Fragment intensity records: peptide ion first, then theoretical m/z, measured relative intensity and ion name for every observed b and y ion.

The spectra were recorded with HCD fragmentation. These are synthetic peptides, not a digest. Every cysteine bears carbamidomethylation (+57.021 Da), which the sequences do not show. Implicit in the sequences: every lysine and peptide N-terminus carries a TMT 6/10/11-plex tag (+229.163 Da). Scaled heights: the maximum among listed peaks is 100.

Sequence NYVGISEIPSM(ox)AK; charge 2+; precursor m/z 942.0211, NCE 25
606.345	50	b3
776.450	50	b5
778.433	100	y5
992.525	50	b7
1105.609	100	b8
1107.592	50	y8

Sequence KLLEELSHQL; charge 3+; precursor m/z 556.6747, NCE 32
132.102	2	y1
260.160	17	y2
294.218	2	b1²⁺
350.760	3	b2²⁺
397.219	7	y3
407.302	5	b3²⁺
471.823	7	b4²⁺
484.251	2	y4
536.344	30	b5²⁺
587.428	1	b1
592.886	35	b6²⁺
597.336	1	y5
636.402	100	b7²⁺
704.932	33	b8²⁺
1071.681	1	b5
1184.766	2	b6
1271.797	7	b7

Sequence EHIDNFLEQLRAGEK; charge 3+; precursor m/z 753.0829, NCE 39
359.213	100	b1
362.695	24	b4²⁺
376.276	95	y1
419.716	59	b5²⁺
451.785	7	y6²⁺
493.251	42	b6²⁺
496.272	77	b2
505.318	14	y2
515.814	19	y7²⁺
562.340	37	y3
609.356	22	b3
614.314	12	b8²⁺
633.377	48	y4
636.877	8	y9²⁺
710.411	11	y10²⁺
724.383	50	b4
767.433	47	y11²⁺
824.946	35	y12²⁺
838.426	25	b5
881.488	23	y13²⁺
941.486	9	b14²⁺
950.018	21	y14²⁺
985.494	15	b6

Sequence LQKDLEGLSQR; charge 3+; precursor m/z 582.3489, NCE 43
175.119	58	y1
303.178	6	y2
343.254	30	b1
390.210	9	y3
414.789	6	b3²⁺
471.313	15	b2
472.302	100	b4²⁺
503.294	4	y4
528.845	18	b5²⁺
560.315	50	y5
593.366	35	b6²⁺
621.877	69	b7²⁺
637.867	7	y9²⁺
678.419	9	b8²⁺
689.358	10	y6
701.896	10	y10²⁺
721.935	3	b9²⁺
785.964	10	b10²⁺
802.442	50	y7
917.469	11	y8
943.598	2	b4

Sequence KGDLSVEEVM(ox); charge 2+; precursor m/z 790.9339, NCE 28
166.053	23	y1
265.122	19	y2
480.300	6	b5²⁺
523.207	2	y4
529.834	9	b6²⁺
587.428	3	b1
594.355	26	b7²⁺
658.877	100	b8²⁺
708.411	72	b9²⁺
822.391	2	y7
872.561	2	b4
959.593	4	b5
1058.661	6	b6
1187.704	7	b7
1316.746	8	b8
1415.815	2	b9